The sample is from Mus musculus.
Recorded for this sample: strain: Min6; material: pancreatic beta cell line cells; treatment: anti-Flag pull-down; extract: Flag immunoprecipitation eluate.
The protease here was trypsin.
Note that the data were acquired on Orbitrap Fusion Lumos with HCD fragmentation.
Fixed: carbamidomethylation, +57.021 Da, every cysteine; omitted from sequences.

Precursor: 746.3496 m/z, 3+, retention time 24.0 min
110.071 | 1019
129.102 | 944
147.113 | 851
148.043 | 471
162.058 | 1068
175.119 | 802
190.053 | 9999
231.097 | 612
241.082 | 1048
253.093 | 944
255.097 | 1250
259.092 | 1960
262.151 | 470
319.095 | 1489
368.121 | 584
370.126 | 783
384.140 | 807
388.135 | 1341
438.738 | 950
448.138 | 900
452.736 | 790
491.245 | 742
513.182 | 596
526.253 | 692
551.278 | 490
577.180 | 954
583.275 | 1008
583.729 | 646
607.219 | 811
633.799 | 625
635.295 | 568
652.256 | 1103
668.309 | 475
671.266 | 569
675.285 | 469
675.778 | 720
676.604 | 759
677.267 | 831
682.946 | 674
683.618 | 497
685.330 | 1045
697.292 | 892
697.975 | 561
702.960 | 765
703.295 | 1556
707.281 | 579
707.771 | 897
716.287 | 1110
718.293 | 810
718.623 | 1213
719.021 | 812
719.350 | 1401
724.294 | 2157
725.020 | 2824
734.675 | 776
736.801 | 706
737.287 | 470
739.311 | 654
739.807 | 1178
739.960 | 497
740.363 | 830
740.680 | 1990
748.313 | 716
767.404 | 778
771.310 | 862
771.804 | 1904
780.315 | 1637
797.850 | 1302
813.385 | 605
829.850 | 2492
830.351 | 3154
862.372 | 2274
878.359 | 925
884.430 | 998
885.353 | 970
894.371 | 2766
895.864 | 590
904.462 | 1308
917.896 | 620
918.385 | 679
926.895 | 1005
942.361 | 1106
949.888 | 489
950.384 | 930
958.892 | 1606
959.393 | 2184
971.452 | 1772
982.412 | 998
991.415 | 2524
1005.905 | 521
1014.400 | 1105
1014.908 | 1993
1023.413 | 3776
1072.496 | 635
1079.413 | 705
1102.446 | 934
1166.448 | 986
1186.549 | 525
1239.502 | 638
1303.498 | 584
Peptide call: (pyro)-QAISIRDHM(ox)NTSAQGHSQEK (0.99)
Chemical formula: C90H145N31O34S
Source protein: BLOC-1-related complex subunit 8 (Borcs8, Q9D6Y4)
Position in protein: 93-112
Species: Mus musculus
Measured neutral mass: 2236.027 Da
Order not shown by the fragments: Q1-D7, G15-H16, S17-E19
Labelled peaks: imm H = 110.071; y1-H2O+ = 129.102; y1+ = 147.113; b8++ = 452.736; y4+ = 491.245; b9++ = 526.253; b10++ = 583.275; b11++ = 633.799; y6+ = 685.330; precursor-CH4SO+++ = 725.020; precursor-NH3+++ = 740.680; b7+ = 767.404; y7+ = 813.385; y8+ = 884.430; b8+ = 904.462; y9+ = 971.452; y10+ = 1072.496; y11+ = 1186.549